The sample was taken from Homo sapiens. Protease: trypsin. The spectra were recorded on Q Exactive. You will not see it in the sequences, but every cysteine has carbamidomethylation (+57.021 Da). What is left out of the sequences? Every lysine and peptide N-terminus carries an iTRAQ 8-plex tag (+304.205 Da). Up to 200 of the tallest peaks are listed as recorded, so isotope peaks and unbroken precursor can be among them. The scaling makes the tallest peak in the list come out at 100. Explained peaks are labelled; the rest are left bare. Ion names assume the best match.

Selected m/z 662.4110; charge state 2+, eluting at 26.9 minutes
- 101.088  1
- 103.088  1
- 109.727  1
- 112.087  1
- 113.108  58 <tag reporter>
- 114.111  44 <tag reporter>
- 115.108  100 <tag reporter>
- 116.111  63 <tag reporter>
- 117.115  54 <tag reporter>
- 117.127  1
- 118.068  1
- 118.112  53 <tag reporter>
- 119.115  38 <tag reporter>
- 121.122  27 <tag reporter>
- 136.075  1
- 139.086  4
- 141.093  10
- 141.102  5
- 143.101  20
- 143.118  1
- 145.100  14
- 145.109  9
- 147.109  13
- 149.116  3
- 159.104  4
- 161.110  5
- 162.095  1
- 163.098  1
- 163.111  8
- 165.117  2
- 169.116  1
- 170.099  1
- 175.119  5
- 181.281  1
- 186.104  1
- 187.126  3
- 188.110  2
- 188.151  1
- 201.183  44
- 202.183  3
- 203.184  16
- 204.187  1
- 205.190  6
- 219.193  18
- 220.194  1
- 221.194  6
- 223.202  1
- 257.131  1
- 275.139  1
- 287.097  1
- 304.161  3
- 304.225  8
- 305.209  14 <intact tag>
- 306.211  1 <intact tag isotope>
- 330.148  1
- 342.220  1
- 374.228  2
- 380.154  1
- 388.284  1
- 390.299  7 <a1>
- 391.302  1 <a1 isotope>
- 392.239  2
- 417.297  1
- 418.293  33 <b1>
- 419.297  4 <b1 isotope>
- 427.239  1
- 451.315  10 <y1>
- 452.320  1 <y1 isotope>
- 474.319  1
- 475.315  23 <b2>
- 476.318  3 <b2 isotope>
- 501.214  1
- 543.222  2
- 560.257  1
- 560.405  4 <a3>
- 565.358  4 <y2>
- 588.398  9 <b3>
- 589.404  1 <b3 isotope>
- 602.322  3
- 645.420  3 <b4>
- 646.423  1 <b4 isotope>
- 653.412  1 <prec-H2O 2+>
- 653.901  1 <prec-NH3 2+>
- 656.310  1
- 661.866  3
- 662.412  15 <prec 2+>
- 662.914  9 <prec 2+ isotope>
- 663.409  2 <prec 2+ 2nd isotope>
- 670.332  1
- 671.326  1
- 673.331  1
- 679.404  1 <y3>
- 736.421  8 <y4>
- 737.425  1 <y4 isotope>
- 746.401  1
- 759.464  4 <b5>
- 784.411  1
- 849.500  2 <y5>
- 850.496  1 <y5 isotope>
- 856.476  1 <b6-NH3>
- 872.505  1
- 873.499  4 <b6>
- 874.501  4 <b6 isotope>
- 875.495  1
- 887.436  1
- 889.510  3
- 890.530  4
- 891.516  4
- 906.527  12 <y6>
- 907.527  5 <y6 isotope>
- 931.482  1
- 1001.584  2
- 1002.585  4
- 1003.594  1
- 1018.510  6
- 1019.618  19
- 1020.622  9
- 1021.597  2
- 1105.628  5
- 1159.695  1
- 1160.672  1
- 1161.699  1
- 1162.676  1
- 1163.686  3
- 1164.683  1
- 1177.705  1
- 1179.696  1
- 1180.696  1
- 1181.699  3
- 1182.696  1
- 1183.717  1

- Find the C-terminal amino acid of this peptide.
  Lysine (K).

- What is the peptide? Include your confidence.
  LGLGNNK
Reliability: very strong

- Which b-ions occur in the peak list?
  b1, b2, b3, b4, b5 and b6.

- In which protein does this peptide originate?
  Asporin (ASPN, Q9BXN1), residues 270 to 276.

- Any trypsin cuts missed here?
  None were missed.

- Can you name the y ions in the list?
  y1, y2, y3, y4, y5 and y6.